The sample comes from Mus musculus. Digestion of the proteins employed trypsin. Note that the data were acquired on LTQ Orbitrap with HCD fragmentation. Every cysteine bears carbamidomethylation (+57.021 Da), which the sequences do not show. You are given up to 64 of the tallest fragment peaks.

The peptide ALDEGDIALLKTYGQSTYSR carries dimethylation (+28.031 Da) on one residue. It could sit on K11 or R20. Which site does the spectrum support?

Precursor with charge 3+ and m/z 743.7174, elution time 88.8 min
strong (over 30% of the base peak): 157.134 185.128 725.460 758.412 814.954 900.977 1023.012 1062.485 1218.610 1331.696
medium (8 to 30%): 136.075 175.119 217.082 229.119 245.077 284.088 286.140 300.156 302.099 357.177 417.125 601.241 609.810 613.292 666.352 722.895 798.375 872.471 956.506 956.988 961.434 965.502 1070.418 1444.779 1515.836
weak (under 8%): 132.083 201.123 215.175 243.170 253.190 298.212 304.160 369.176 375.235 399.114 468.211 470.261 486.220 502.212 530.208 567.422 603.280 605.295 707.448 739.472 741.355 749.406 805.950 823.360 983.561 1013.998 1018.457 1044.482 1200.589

The peptide is ALDEGDIALLK(me2)TYGQSTYSR; the site is K11. Ion(s) y7 at 798.375, y8 at 961.434 and y9 at 1062.485: match for K11, no match for R20.

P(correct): 90%
Explained peaks:
* 175.119 = y1
* 613.292 = y5
* 741.355 = y6
* 798.375 = y7
* 961.434 = y8
* 1062.485 = y9
* 1218.610 = y10
* 609.810 = y10++
* 1331.696 = y11
* 666.352 = y11++
* 1444.779 = y12
* 722.895 = y12++
* 758.412 = y13++
* 814.954 = y14++
* 872.471 = y15++
* 900.977 = y16++
* 965.502 = y17++
* 1023.012 = y18++
* 185.128 = b2
* 300.156 = b3
* 486.220 = b5
* 601.241 = b6
* 1044.482 = y9-H2O
* 749.406 = y13-H2O++
* 805.950 = y14-H2O++
* 956.988 = y17-NH3++
* 468.211 = b5-H2O
* 157.134 = a2
* 201.123 = int. LD-CO
* 217.082 = int. DE-CO
* 229.119 = int. LD
* 245.077 = int. DE
* 284.088 = int. DEG-H2O
* 286.140 = int. GDI
* 298.212 = int. IAL
* 302.099 = int. DEG
* 357.177 = int. GDIA
* 417.125 = int. DEGD
* 136.075 = immonium Y